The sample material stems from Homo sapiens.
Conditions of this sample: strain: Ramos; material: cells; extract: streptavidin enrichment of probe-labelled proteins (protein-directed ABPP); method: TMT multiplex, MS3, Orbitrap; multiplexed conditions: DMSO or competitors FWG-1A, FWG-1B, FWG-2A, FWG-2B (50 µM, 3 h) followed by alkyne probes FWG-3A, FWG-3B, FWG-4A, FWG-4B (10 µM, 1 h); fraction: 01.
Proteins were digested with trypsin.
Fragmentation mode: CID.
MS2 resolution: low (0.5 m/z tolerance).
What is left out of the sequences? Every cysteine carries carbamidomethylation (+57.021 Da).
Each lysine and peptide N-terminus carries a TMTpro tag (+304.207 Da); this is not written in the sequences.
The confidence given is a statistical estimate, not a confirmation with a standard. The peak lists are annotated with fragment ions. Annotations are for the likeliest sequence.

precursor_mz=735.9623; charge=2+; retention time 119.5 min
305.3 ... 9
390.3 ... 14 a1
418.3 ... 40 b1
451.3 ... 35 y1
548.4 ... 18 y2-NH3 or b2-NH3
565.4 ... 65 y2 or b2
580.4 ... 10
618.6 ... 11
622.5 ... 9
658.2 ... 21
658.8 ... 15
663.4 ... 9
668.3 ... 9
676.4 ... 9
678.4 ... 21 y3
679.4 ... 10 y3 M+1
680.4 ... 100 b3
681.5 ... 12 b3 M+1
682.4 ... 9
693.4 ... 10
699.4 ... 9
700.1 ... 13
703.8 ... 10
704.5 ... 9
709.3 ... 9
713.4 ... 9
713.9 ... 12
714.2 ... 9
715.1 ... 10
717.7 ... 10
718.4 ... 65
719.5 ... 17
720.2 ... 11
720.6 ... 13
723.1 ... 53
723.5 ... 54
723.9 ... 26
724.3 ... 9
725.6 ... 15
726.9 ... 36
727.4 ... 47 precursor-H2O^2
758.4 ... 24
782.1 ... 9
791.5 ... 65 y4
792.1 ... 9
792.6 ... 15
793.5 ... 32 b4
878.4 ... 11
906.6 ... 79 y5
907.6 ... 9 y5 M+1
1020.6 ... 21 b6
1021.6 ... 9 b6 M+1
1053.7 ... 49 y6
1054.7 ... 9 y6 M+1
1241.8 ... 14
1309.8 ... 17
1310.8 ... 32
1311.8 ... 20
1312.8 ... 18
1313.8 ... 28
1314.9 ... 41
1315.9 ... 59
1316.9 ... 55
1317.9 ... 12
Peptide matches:
1. LFDLLNK [95%]
Monoisotopic mass: 1469.9103 Da | Explained intensity: 42% | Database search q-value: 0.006 | Protein match: Kinesin-like protein KIF2C (KIF2C, Q99661) | Protein positions: 409-415 | Observed mass: 1469.910 Da | Order not shown by the fragments: L5-N6